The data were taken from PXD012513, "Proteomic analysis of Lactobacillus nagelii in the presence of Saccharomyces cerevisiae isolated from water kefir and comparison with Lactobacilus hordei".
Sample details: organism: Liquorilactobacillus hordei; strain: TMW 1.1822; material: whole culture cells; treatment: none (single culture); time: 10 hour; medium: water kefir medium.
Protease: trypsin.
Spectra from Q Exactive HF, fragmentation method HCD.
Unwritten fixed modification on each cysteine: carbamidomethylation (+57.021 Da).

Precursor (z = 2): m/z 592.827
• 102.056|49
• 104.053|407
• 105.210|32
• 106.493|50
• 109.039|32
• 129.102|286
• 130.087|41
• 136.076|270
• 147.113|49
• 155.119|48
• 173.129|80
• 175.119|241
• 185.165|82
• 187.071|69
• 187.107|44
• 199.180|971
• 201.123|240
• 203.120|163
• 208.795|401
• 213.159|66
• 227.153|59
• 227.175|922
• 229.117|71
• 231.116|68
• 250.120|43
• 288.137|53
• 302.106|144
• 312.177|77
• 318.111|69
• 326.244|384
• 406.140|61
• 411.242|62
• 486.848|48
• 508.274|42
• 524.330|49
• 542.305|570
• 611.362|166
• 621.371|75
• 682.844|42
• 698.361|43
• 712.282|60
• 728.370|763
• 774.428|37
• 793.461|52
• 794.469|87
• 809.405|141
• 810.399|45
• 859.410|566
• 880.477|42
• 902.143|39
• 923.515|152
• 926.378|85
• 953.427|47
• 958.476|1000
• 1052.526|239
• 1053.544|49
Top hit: IIVMGEPVGNR
Match confidence: 0.99
PTMs: none | Molecular formula: C51H89N15O15S | Calculated monoisotopic mass: 1183.6383 Da | Cleavages seen: 5 of 10 | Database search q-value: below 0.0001
Identified fragments: 102.056 immonium E, 104.053 immonium M, 175.119 y_1, 185.165 int. IV-CO, 187.071 int. GE, 199.180 a_2, 203.120 int. VM-CO, 213.159 int. IV, 227.175 b_2, 231.116 int. VM, 288.137 int. VMG, 318.111 int. MGE, 326.244 b_3, 542.305 y_5, 728.370 y_7, 859.410 y_8, 958.476 y_9, 1053.544 y_10-H2O